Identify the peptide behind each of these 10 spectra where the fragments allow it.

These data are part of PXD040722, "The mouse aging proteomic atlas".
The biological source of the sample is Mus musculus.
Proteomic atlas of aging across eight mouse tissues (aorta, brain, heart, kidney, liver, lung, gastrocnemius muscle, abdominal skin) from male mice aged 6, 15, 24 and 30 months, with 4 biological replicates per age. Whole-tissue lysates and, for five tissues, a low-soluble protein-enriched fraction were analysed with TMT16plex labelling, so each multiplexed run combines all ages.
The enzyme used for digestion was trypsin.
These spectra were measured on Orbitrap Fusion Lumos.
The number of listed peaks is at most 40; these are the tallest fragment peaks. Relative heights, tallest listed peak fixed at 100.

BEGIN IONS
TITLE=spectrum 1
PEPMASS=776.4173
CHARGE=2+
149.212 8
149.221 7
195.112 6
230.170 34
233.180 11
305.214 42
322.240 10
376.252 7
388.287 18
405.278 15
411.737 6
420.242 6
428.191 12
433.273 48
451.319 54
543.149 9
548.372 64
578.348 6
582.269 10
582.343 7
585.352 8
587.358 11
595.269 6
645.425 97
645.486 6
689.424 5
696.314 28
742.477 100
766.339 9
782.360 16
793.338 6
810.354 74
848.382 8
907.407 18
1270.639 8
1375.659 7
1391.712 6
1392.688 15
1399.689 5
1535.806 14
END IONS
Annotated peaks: 742.477 y4, 645.425 y3, 810.354 b4, 548.372 y2, 451.319 y1, 433.273 b1, 305.214 tag ion, 696.314 b3, 907.407 b5, 782.360 a4, 405.278 a1, 582.269 b2, 195.112 int PP
Best hit: [+304.2071]-QC[+45.9877]NNPPPK[+304.2071]
Certainty: 0.90
Protein match: Complement component C8 alpha chain (C8a, Q8K182); Organism: Mus musculus; Observed mass: 1550.820 Da

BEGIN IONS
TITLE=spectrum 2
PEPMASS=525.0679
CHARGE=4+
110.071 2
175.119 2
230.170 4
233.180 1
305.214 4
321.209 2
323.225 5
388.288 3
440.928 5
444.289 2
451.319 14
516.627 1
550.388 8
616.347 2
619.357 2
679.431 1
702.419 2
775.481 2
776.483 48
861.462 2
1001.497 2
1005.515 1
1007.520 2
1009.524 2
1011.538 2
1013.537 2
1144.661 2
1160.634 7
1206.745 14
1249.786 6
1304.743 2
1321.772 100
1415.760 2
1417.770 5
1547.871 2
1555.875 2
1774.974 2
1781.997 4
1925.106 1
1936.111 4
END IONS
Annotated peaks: 1321.772 b6, 776.483 y4, 1206.745 b5, 451.319 y1, 550.388 y2, 305.214 tag ion, 1304.743 b6-NH3, 1547.871 b8, 861.462 int PTK[+304.2071]DD, 321.209 b3-H2O++, 679.431 y3, 516.627 b8+++
Best hit: [+304.2071]-RPTK[+304.2071]DDPEVK[+304.2071]
Certainty: 0.99
Error: +0.6 ppm; Matched intensity: 72%; Protein match: Cdc42-interacting protein 4 (Trip10, Q8CJ53); Organism: Mus musculus; Observed mass: 2096.242 Da; Order taken from the database: R1-D5

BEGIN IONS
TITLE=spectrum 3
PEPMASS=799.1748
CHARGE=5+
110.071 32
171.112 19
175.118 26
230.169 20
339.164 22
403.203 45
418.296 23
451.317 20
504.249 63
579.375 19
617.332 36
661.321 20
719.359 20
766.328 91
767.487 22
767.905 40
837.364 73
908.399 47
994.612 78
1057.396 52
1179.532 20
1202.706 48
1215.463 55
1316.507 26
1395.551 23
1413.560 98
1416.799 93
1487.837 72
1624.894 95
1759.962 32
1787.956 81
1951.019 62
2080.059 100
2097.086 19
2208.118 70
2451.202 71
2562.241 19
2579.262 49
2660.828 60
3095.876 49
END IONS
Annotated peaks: 2080.059 b13, 1413.560 y14, 1624.894 b10, 1416.799 b8, 766.328 y7, 1787.956 b11, 994.612 b4, 837.364 y8, 1487.837 b9, 2451.202 b16, 2208.118 b14, 504.249 y5, 1951.019 b12, 1215.463 y12, 1057.396 y10, 2579.262 b17, 1202.706 b6, 908.399 y9, 403.203 y4, 617.332 y6, 110.071 Imm-H, 1759.962 a11, 1316.507 y13, 175.118 y1, 1395.551 y25++, 2562.241 b17-NH3
Best hit: [+304.2071]-K[+304.2071]AADAHVDAHYYEQNEQPTGTC[+45.9877]AAC[+45.9877]ITGGNR
Certainty: 0.90
Protein match: Adenosine kinase (Adk, P55264); Organism: Mus musculus; Observed mass: 3990.838 Da

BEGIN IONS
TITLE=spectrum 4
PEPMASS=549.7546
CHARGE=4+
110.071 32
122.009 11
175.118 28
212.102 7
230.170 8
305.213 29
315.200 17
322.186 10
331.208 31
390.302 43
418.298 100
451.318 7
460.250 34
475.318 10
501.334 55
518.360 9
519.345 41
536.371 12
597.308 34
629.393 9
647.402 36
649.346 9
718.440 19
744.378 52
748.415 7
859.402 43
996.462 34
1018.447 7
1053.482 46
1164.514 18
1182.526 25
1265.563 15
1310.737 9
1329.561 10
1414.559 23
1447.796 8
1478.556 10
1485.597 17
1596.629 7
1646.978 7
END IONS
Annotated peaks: 418.298 b1, 501.334 b2-H2O, 744.378 y6, 1053.482 y9, 859.402 y7, 390.302 a1, 519.345 b2, 647.402 b3, 460.250 y4, 597.308 y5, 996.462 y8, 110.071 Imm-H, 331.208 y3, 305.213 tag ion, 175.118 y1, 1182.526 y10, 1414.559 y12-CH4SO, 718.440 b4, 1164.514 y10-H2O, 1485.597 y13-CH4SO, 1265.563 y11-CH4SO, 1329.561 y11, 1478.556 y12, 629.393 b3-H2O
Best hit: [+304.2071]-ITQAC[+45.9877]M[+15.9949]EGHDFHEGVR
Certainty: 0.90
Protein match: 3-hydroxyisobutyryl-CoA hydrolase, mitochondrial (Hibch, Q8QZS1); Organism: Mus musculus; Observed mass: 2194.989 Da

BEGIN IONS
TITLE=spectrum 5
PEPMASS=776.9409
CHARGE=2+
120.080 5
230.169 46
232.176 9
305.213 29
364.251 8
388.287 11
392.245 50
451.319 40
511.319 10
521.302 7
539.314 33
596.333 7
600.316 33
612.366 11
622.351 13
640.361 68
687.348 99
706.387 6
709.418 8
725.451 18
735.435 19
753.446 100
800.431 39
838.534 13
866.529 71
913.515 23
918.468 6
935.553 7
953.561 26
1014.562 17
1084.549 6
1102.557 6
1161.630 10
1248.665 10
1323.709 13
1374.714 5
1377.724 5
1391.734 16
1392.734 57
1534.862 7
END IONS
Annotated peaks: 753.446 b4, 687.348 y3, 866.529 b5, 640.361 b3, 392.245 b1, 451.319 y1, 800.431 y4, 600.316 y2, 539.314 b2, 305.213 tag ion, 953.561 b6, 913.515 y5, 735.435 b4-H2O, 725.451 a4, 1014.562 y6, 622.351 b3-H2O, 838.534 a5, 612.366 a3, 1161.630 y7, 511.319 a2, 364.251 a1, 935.553 b6-H2O, 521.302 b2-H2O, 1084.549 b7-H2O, 1102.557 b7, 120.080 Imm-F
Best hit: [+304.2071]-SFTLISC[+45.9877]K[+304.2071]
Certainty: 0.90
Protein match: Carnitine O-palmitoyltransferase 1, muscle isoform (Cpt1b, Q924X2); Organism: Mus musculus; Observed mass: 1551.867 Da

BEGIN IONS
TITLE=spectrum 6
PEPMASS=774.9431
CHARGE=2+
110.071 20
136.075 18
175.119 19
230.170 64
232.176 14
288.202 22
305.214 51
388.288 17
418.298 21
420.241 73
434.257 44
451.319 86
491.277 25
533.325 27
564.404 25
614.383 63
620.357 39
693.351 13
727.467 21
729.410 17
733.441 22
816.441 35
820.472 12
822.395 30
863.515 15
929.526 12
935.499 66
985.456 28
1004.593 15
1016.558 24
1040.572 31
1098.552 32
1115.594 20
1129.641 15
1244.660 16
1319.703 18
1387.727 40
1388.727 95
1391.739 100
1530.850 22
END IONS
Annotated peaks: nothing assigned
Best hit: no reliable match
Observed mass: 1547.872 Da

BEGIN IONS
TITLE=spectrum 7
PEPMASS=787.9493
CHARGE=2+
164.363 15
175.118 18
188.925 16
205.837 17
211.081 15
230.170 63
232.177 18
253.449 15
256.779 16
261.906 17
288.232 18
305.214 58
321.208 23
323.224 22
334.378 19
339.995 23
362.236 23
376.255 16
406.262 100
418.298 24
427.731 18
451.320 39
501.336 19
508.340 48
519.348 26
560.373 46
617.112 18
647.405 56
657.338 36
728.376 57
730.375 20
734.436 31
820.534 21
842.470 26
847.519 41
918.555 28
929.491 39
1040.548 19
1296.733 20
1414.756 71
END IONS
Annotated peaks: 406.262 b1, 305.214 tag ion, 728.376 y4, 647.405 b3, 508.340 y2, 847.519 b5, 451.320 y1, 657.338 y3, 734.436 b4, 918.555 b6, 519.348 b2, 501.336 b2-H2O
Best hit: [+304.2071]-TLQSLAC[+45.9877]GK[+304.2071]
Certainty: 0.90
Observed mass: 1573.884 Da

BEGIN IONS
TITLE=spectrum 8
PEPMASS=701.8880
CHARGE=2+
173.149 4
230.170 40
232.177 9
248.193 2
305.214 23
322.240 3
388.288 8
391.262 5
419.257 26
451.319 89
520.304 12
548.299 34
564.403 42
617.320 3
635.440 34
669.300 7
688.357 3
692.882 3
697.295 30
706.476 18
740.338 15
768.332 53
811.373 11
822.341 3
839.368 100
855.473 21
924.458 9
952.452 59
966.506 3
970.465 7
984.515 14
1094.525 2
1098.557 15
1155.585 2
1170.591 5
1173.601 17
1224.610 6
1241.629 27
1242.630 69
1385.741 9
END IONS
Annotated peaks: 839.368 b5, 451.319 y1, 952.452 b6, 768.332 b4, 564.403 y2, 548.299 b2, 635.440 y3, 697.295 b3, 419.257 b1, 305.214 tag ion, 855.473 y5, 706.476 y4, 740.338 a4, 984.515 y6, 520.304 a2, 811.373 a5, 924.458 a6, 669.300 a3, 391.262 a1, 822.341 b5-NH3, 692.882 precursor-H2O++, 966.506 y6-H2O
Best hit: [+304.2071]-NEC[+45.9877]AAIK[+304.2071]
Certainty: 0.90
Protein match: Histone-lysine N-methyltransferase Smyd1 (Smyd1, P97443); Organism: Mus musculus; Observed mass: 1401.761 Da

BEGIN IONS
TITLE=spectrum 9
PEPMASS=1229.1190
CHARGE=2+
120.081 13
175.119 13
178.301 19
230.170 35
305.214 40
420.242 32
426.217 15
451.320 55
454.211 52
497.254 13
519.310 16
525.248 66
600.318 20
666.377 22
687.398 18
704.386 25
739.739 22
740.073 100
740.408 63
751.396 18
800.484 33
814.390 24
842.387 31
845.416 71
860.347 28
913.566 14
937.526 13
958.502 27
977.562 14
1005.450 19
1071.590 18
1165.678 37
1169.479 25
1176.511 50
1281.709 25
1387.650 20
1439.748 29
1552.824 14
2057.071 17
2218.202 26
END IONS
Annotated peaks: 845.416 y5, 525.248 b2, 451.320 y1, 454.211 b1, 1176.511 b8, 305.214 tag ion, 842.387 b5, 958.502 y6, 1281.709 y9, 814.390 a5, 600.318 y2, 1005.450 b6, 1071.590 y7, 426.217 a1, 497.254 a2
Best hit: [+304.2071]-C[+45.9877]APGYYGNPLLIGSTC[+45.9877]K[+304.2071]
Certainty: 0.90
Protein match: Laminin subunit alpha-4 (Lama4, P97927); Organism: Mus musculus; Observed mass: 2456.223 Da

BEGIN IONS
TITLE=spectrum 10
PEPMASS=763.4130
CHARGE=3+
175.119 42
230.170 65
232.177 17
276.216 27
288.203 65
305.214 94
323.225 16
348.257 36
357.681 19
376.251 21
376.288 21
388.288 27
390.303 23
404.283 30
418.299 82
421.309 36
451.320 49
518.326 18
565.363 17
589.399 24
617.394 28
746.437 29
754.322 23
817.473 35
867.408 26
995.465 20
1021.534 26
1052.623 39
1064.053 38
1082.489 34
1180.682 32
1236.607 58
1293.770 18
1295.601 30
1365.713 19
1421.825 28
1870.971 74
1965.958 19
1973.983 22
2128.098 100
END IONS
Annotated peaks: 305.214 tag ion, 288.203 y2, 1236.607 y10, 175.119 y1, 1052.623 b4, 348.257 a1, 1180.682 b5, 1421.825 b7, 867.408 y7, 754.322 y6, 376.251 b1, 995.465 y8, 1293.770 b6
Best hit: [+304.2071]-AEK[+304.2071]DQLQLSC[+45.9877]TELR
Certainty: 0.90
Protein match: Cytospin-B (Specc1, Q5SXY1); Organism: Mus musculus; Observed mass: 2287.217 Da